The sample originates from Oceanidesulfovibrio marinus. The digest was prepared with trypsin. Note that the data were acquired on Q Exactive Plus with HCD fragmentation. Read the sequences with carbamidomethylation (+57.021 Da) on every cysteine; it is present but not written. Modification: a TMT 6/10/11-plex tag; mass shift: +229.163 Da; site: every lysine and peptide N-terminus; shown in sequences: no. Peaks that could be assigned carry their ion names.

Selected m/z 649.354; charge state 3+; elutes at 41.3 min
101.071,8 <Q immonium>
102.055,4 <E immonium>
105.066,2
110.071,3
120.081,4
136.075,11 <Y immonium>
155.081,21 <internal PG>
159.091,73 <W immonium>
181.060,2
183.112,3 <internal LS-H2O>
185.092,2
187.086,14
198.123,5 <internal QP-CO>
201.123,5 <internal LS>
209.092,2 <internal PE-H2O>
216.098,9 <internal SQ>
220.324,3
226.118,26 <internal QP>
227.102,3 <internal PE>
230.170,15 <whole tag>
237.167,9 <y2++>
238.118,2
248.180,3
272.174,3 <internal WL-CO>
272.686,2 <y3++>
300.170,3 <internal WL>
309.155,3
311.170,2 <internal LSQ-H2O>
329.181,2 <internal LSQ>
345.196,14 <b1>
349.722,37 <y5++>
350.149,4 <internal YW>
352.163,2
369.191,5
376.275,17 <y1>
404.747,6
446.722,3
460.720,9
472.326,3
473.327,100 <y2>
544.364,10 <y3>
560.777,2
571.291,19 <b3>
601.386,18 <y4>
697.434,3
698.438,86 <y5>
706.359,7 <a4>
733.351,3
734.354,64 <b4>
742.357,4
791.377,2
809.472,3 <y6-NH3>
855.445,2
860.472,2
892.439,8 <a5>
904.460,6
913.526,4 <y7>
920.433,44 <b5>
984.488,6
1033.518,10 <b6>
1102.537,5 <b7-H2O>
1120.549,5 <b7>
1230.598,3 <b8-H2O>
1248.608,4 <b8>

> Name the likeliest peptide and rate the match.
1) DPEYWLSQPGAPK: secure, 99%

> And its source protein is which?
Carbohydrate ABC transporter substrate-binding protein (DQK91_16830, A0A6P1ZCR0), residues 540 to 552 (shared; other genes: 1).